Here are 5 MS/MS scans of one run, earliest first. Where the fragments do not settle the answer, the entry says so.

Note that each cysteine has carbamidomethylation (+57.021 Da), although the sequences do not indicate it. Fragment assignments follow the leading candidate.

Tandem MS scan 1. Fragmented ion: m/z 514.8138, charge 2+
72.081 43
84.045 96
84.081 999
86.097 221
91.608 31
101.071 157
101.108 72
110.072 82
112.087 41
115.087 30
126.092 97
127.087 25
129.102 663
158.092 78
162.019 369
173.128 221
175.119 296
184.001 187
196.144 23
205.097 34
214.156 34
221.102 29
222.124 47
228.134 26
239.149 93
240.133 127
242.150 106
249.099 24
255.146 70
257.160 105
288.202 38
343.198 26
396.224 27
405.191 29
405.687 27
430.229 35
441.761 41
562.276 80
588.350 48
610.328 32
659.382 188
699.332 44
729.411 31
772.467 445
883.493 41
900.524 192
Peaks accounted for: no ion series assigned
Likeliest peptide: no reliable match
Measured neutral mass: 1027.613 Da

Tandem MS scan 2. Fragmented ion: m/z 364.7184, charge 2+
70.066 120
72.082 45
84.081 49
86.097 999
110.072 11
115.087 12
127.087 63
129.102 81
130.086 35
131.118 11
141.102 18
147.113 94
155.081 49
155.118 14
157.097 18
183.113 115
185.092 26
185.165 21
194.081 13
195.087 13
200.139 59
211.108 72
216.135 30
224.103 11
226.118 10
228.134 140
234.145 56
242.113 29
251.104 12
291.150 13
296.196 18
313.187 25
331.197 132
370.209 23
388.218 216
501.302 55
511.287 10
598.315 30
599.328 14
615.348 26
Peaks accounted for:
86.097 L/I immonium
388.218 y4
228.134 b2
331.197 y3
70.066 P immonium
147.113 y1
129.102 y1-H2O
211.108 b2-NH3
127.087 int GP-CO
200.139 a2
234.145 y2
501.302 y5
155.081 int GP
84.081 K-NH3 immonium
130.086 y1-NH3
216.135 y2-H2O
598.315 y6-NH3
242.113 int GPS
615.348 y6
185.092 int PS
313.187 y3-H2O
370.209 y4-H2O
157.097 int PS-CO
224.103 int GPS-H2O
Likeliest peptide: LNIGPSK, near certain, 99%
Modifications: none | Mass error: -0.8 ppm | Matched intensity: 87% | Protein match: Collagen alpha-3(VI) chain (COL6A3, P12111) | Protein's organism: Homo sapiens | Measured neutral mass: 727.422 Da

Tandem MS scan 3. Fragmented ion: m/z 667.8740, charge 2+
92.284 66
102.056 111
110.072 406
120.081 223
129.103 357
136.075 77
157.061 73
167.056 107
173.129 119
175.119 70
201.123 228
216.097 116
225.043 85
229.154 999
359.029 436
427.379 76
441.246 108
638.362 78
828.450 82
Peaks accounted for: no ion series assigned
Likeliest peptide: no reliable match
Measured neutral mass: 1333.733 Da

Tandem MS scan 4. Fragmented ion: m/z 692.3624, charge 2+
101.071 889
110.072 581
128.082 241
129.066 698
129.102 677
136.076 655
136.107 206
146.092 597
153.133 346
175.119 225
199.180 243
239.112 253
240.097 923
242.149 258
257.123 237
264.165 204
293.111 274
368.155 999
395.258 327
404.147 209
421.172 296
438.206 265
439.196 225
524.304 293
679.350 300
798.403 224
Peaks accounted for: no ion series assigned
Likeliest peptide: not identified
Measured neutral mass: 1382.710 Da

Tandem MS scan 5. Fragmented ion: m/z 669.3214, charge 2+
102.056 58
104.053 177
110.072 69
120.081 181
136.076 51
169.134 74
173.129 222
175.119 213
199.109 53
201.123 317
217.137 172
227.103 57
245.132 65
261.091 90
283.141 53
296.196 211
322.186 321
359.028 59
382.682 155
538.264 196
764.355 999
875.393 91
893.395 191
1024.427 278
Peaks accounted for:
764.355 y6
322.186 y2
201.123 b2
1024.427 y8
173.129 a2
175.119 y1
296.196 b3-H2O
538.264 y4
893.395 y7
120.081 F immonium
104.053 M immonium
217.137 int LM-CO
382.682 y6++
875.393 y7-H2O
261.091 int ME
245.132 int LM
102.056 E immonium
227.103 int EP
199.109 int EP-CO
Likeliest peptide: LSLMEPESEFR, near certain, 99%
Modifications: none | Mass error: -3.8 ppm | Matched intensity: 93% | Protein match: Perilipin-1 (PLIN1, O60240) | Protein's organism: Homo sapiens | Measured neutral mass: 1336.628 Da

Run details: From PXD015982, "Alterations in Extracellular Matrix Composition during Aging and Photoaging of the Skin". The biological material was derived from Homo sapiens. Sample details: material: skin, forearm (sun-exposed); extract: cellular fraction (NaCl/CHAPS). Peptides were generated by digestion with trypsin. MS used: LTQ Orbitrap Velos.